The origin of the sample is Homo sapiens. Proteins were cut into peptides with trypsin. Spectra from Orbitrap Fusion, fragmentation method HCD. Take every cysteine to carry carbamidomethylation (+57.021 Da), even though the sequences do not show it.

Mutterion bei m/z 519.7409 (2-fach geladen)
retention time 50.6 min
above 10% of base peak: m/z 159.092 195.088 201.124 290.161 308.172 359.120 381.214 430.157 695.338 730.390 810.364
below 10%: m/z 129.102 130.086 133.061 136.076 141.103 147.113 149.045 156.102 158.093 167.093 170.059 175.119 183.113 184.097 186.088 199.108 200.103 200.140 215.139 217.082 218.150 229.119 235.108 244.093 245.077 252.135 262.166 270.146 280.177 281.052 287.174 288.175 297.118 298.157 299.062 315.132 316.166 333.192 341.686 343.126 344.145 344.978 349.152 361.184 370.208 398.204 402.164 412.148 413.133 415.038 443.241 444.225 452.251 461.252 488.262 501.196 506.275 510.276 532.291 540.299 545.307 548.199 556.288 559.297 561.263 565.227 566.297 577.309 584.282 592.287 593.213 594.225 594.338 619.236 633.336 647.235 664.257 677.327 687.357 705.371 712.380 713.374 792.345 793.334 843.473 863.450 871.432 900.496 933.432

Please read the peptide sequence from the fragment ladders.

Converting the precursor at m/z 519.7409 (2+) to neutral mass gives 1037.467 Da.

y series (read from the C-terminus; start 19.018, water plus a proton):
y1 147.113: +128.095 = K
y2 218.150: +71.037 = A
y3 381.214: +163.064 = Y
y4 452.251: +71.037 = A
y5 566.297: +114.046 = N
y6 695.338: +129.041 = E
y7 810.364: +115.026 = D
Step from the final y ion to the whole peptide (MH+): 228.11 = maybe D + L/I, or E + V, or M + P; order not shown

b ions, from the N-terminus, starting at a proton (1.007):
b2 229.119: +228.112 = maybe D + L/I, or E + V, or M + P; order not shown
b3 344.145: +115.026 = D

That gives [gap 228.112]DENAYAK; these steps do not settle the rest.

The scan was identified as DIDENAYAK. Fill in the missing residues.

Gap 228.112 -> DI (228.111)
Its calculated mass is 1037.467 Da, and the precursor gives 1037.467.

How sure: very high
Assignments: 201.124 (a2), 810.364 (y7), 430.157 (int(DENA)), 381.214 (y3), 359.120 (int(DEN)), 695.338 (y6), 147.113 (y1), 218.150 (y2), 129.102 (y1-H2O), 566.297 (y5), 229.119 (b2), 452.251 (y4), 130.086 (y1-NH3), 245.077 (int(DE)), 677.327 (y6-H2O), 136.076 (imm(Y)), 793.334 (y7-NH3), 349.152 (int(NAY)), 217.082 (int(DE-CO)), 315.132 (int(ENA)), 344.145 (b3), 244.093 (int(EN)), 158.093 (int(NA-CO)), 186.088 (int(NA)), 200.140 (y2-H2O), 235.108 (int(AY)), 297.118 (int(ENA-H2O))
Likely also present: HGIPTAQWK, charge 2, m/z 519.28; its peaks: 195.088 (b2), 308.172 (b3), 333.192 (y2), 461.252 (y3), 506.275 (b5), 532.291 (y4), 577.309 (b6), 633.336 (y5), 705.371 (b7), 730.390 (y6), 843.473 (y7), 900.496 (y8)